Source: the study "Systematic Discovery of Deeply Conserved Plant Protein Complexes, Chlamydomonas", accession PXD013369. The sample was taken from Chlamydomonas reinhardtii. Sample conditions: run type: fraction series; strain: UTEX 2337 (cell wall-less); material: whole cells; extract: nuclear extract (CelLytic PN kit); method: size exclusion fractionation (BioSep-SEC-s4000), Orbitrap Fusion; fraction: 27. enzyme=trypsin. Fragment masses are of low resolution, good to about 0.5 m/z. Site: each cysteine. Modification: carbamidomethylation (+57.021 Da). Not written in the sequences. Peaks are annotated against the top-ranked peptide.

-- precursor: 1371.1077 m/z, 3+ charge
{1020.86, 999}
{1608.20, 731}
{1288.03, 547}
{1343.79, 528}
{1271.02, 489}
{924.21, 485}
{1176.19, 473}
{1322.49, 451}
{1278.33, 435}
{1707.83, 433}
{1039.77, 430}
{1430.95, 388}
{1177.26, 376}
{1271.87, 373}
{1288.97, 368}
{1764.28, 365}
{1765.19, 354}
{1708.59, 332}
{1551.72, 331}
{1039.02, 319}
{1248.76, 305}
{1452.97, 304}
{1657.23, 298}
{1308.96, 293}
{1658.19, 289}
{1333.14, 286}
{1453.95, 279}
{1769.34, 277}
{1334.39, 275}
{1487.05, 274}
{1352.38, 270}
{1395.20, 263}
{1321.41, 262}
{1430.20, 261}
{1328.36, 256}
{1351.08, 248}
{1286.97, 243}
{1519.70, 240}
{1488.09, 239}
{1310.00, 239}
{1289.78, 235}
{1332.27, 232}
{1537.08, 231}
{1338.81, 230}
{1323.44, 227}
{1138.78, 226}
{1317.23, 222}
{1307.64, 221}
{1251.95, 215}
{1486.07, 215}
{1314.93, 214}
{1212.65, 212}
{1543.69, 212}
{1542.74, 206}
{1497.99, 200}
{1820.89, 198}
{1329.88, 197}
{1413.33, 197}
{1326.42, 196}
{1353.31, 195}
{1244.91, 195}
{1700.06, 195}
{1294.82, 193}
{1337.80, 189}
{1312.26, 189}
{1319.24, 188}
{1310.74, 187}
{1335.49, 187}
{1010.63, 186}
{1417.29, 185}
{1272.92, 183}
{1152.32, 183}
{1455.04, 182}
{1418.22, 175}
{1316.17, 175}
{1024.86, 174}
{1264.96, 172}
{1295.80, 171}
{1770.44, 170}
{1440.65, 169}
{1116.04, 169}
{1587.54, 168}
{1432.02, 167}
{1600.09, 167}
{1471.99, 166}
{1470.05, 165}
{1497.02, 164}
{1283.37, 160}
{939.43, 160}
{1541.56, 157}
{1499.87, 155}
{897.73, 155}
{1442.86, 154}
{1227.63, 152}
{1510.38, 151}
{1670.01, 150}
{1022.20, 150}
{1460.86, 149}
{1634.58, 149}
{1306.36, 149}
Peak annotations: {"y8": 939.43, "y13": 1442.86, "y19²⁺": 1039.02, "y24²⁺": 1288.03, "y25²⁺ +Q": 1352.38, "y27²⁺ +VG": 1430.20, "y28²⁺ +L": 1487.05, "y31²⁺ +VLQ": 1657.23, "y32²⁺ +T": 1707.83, "y33²⁺ +L": 1764.28, "b9": 1010.63, "b24²⁺": 1278.33, "b29²⁺": 1537.08}
Candidate: KTQLLLTVLQLVGQGNVLDRPNPGIAPVHVSYDNTLVK picked at isotope +1 (0.25); KTQLLLTVLQLVGQGNVLDRPN[+0.9840]PGIAPVHVSYDNTLVK (0.25); KTQLLLTVLQLVGQGNVLDRPNPGIAPVHVSYDN[+0.9840]TLVK (0.10); KTQLLLTVLQLVGQGNVLDR[+0.9840]PNPGIAPVHVSYDNTLVK (0.05); other (0.35)
Observed mass: 4110.301 Da (M+1 peak)